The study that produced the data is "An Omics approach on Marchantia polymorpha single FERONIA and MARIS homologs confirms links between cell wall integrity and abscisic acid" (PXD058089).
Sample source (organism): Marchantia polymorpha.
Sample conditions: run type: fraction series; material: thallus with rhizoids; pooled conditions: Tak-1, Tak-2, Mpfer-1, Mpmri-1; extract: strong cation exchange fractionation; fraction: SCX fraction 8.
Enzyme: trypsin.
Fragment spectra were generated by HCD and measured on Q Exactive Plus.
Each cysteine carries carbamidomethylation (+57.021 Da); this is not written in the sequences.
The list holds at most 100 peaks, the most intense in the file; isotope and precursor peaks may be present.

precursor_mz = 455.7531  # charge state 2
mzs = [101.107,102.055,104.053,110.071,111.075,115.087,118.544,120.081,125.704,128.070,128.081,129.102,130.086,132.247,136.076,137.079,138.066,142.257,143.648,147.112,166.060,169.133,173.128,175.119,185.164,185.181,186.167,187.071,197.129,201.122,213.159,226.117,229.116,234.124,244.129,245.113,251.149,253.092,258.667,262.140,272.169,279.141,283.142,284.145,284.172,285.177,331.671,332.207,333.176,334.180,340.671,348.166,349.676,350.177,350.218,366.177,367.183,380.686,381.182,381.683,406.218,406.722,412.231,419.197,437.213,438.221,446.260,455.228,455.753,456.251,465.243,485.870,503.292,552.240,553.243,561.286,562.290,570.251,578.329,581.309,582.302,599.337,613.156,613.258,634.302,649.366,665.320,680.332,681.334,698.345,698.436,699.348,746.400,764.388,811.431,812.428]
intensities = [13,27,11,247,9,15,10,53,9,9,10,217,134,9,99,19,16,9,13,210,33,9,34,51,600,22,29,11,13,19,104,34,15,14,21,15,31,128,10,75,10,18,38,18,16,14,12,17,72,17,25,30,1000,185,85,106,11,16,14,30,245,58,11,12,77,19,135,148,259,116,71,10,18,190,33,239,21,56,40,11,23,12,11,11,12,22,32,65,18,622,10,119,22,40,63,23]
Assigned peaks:
147.112	y1 +K
262.140	y2 +D
333.176	y3 +A
446.260	y4 +I
561.286	y5 +D
698.345	y6 +H
349.676	y6++
811.431	y7 +I
406.218	y7++
213.159	b2 +VI
350.218	b3 +H
465.243	b4 +D
578.329	b5 +I
649.366	b6 +A
764.388	b7 +D
129.102	y1-H2O
130.086	y1-NH3
244.129	y2-H2O
245.113	y2-NH3
680.332	y6-H2O
340.671	y6-H2O++
332.207	b3-H2O
185.164	a2
455.753	precursor++
187.071	internal-AD
201.122	internal-DI-CO
229.116	internal-DI
251.149	internal-IH
253.092	internal-HD
366.177	internal-IHD
437.213	internal-HDIA
101.107	K immonium
110.071	H immonium
111.075	H immonium isotope
186.167	a2 isotope
334.180	y3 isotope
350.177	y6++ isotope
367.183	internal-IHD isotope
406.722	y7++ isotope
438.221	internal-HDIA isotope
456.251	precursor++ isotope
562.290	y5 isotope
681.334	y6-H2O isotope
699.348	y6 isotope
812.428	y7 isotope
Peptide candidates: {"VIHDIADK": "confident, 99%"}
Chemical formula: C40H67N11O13 | Monoisotopic mass: 909.4920 Da | Cleavages seen: 7 of 7 | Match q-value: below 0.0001 | Measured neutral mass: 909.492 Da | Residues the ladder does not order: none